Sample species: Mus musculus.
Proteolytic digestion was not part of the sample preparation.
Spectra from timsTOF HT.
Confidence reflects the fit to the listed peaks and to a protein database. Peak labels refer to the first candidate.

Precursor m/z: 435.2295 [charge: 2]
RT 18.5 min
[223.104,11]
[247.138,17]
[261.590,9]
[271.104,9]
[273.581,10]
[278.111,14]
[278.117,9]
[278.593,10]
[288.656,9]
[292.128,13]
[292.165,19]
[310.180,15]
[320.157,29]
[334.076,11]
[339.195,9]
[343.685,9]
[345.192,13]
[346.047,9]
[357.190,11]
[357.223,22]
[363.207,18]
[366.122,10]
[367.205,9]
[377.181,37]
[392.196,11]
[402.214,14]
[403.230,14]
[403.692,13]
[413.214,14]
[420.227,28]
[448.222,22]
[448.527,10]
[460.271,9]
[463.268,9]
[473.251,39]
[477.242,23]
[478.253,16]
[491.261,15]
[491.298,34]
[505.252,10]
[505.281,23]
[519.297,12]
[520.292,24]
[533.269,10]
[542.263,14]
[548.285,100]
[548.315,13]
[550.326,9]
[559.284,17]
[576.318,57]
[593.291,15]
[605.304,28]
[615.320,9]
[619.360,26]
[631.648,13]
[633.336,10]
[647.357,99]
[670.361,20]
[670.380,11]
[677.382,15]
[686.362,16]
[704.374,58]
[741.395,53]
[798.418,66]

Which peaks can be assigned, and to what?
223.10,y2
343.69,b8-H2O^2
377.18,int(YGVG)
420.23,int(GAKY)
463.27,a5
473.25,b5-H2O
491.26,b5
520.29,a6
542.26,y5
548.29,b6
619.36,a7
647.36,b7
670.36,y6
686.36,b8-H2O
704.37,b8
741.40,y7
798.42,y8

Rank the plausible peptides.
AGAKYGVGF
ID confidence: firm, 99%

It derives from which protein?
Aconitate hydratase, mitochondrial (Aco2, Q99KI0), residues 157 to 165.

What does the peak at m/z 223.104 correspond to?
That peak, m/z 223.104, is y2: the last 2 residues (GF), charge 1+.